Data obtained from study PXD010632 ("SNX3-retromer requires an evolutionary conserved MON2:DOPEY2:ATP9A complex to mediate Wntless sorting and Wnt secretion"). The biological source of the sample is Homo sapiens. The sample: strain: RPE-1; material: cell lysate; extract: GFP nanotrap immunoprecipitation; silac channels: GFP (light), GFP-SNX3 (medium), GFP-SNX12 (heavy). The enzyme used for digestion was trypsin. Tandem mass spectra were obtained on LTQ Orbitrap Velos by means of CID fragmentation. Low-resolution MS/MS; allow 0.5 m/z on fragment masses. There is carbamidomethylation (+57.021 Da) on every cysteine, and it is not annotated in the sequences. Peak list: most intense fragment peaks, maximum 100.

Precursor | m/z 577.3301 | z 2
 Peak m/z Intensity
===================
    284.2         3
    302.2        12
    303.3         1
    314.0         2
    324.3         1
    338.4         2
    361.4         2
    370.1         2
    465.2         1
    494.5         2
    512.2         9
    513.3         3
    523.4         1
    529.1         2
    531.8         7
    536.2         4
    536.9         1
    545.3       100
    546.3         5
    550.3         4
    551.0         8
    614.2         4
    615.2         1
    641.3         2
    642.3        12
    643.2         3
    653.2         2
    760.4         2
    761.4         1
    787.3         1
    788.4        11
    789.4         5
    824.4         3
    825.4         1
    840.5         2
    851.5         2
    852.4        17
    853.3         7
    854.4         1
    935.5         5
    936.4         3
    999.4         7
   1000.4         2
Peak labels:
302.2 y2
512.2 y4
642.3 b5
852.4 b7
999.4 b8
284.2 y2-H2O
614.2 a5
824.4 a7
513.3 y4 iso1
643.2 b5 iso1
853.3 b7 iso1
1000.4 b8 iso1
Sequences that fit:
* M[+15.9949]R[+10.0083]TNLPIFK[+8.0142], probability 99%
Theoretical neutral mass: 1152.6444 Da; Taxon: Homo sapiens; Stretches of unproven order: M1-L5, P6-I7